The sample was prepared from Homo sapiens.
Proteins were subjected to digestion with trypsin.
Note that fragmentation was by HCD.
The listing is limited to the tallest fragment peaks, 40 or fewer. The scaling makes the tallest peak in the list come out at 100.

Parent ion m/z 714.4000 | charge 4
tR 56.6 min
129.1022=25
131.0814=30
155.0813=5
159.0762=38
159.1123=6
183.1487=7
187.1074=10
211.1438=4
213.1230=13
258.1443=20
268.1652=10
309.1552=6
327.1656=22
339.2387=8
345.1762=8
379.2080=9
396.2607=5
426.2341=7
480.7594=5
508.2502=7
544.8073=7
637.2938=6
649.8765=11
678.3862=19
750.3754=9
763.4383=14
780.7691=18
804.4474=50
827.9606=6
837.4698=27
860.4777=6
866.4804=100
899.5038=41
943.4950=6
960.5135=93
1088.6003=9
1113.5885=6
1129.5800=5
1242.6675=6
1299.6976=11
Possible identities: {"SAVSVASLRSELEGLGPLKPILEEFGR": "99%"}
Modified residues: none; Chemical formula: C127H212N34O40; Theoretical neutral mass: 2853.5600 Da; Precursor mass error: +3.8 ppm; Backbone bonds with an ion: 15 of 26; Source protein: Testis-specific serine kinase substrate (TSKS, Q9UJT2); Species: Homo sapiens; Neutral mass: 2853.571 Da
Fragment matches: 379.2080 (y3+) | 508.2502 (y4+) | 637.2938 (y5+) | 750.3754 (y6+) | 960.5135 (y8+) | 480.7594 (y8++) | 1088.6003 (y9+) | 544.8073 (y9++) | 649.8765 (y11++) | 678.3862 (y12++) | 763.4383 (y14++) | 827.9606 (y15++) | 780.7691 (y21+++) | 804.4474 (y22+++) | 837.4698 (y23+++) | 866.4804 (y24+++) | 899.5038 (y25+++) | 159.0762 (b2+) | 258.1443 (b3+) | 345.1762 (b4+) | 943.4950 (y8-NH3+) | 327.1656 (b4-H2O+) | 426.2341 (b5-H2O+) | 131.0814 (a2+) | 155.0813 (internal GP) | 159.1123 (internal VS-CO) | 183.1487 (internal PL-CO) | 187.1074 (internal VS) | 211.1438 (internal PL) | 268.1652 (internal LGP) | 339.2387 (internal PLK) | 396.2607 (internal GPLK)